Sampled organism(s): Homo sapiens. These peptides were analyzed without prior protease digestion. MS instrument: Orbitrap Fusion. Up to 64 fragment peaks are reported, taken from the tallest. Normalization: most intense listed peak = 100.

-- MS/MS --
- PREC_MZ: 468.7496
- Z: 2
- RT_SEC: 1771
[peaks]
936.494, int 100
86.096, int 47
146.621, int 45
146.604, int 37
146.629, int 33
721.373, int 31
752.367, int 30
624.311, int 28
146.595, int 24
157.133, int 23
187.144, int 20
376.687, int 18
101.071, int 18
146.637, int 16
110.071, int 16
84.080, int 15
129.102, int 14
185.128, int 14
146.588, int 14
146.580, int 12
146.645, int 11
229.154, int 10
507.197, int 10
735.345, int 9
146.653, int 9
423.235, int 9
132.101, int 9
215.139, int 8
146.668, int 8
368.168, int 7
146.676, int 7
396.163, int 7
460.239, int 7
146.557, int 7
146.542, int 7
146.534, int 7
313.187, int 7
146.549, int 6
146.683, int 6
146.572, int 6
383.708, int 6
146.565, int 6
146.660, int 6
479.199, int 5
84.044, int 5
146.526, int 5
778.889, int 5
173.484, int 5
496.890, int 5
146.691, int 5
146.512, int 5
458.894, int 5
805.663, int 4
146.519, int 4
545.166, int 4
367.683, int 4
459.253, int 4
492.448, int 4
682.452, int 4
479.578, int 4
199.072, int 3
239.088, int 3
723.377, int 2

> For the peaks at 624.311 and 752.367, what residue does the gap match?
The interval measures 128.056 and matches glutamine (Q), residue mass 128.059.

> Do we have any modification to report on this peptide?
No modifications to list.

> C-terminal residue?
L/I (leucine or isoleucine).

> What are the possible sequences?
ALQSNGHPL
Estimated confidence: near certain, 98%

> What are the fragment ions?
936.494: parent | 86.096: immonium L/I | 752.367: y7 | 624.311: y6 | 157.133: a2 | 376.687: y7++ | 101.071: immonium Q | 110.071: immonium H | 185.128: b2 | 229.154: y2 | 735.345: y7-NH3 | 423.235: y4 | 132.101: y1 | 396.163: internal SNGH | 460.239: parent-NH3++ | 313.187: b3 | 84.044: immonium Q-NH3 | 367.683: y7-H2O++